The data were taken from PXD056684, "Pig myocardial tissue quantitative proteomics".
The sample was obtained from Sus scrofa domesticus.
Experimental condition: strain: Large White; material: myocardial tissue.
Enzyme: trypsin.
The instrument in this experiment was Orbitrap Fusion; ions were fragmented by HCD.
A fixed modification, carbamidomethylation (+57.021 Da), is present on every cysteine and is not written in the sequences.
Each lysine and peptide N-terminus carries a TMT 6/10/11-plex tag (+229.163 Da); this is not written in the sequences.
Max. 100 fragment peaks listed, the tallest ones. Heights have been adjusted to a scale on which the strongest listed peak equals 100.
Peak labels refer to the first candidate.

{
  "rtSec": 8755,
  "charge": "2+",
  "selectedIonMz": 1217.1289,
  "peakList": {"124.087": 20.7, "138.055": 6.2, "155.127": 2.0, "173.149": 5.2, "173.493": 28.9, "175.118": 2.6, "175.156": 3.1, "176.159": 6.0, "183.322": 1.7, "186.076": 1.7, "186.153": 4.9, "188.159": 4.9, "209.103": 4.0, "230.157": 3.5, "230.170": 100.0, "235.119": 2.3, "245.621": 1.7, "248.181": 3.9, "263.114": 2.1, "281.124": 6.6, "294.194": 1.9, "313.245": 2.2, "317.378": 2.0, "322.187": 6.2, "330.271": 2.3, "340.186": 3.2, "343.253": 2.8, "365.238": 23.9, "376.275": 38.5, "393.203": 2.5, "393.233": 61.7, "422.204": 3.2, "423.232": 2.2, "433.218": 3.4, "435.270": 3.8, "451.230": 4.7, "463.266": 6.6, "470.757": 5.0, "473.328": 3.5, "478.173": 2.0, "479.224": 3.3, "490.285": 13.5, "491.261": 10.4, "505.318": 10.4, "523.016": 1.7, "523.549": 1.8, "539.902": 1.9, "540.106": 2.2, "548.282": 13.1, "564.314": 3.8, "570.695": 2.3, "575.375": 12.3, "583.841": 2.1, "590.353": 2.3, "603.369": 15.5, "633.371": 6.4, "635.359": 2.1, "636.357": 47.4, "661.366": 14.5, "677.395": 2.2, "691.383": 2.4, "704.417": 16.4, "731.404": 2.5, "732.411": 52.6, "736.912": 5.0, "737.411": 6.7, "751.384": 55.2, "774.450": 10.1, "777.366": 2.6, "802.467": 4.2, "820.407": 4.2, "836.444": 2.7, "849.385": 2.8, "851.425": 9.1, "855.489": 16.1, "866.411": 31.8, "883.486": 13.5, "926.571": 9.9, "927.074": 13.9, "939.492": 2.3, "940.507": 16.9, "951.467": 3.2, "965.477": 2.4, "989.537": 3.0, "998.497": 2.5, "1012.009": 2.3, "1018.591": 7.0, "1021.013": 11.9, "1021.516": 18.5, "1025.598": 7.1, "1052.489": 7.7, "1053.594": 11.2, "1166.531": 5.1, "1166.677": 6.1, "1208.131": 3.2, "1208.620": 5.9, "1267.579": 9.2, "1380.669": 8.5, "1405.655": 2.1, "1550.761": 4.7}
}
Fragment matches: no assignments
Proposed sequence: not identified
Observed mass: 2432.243 Da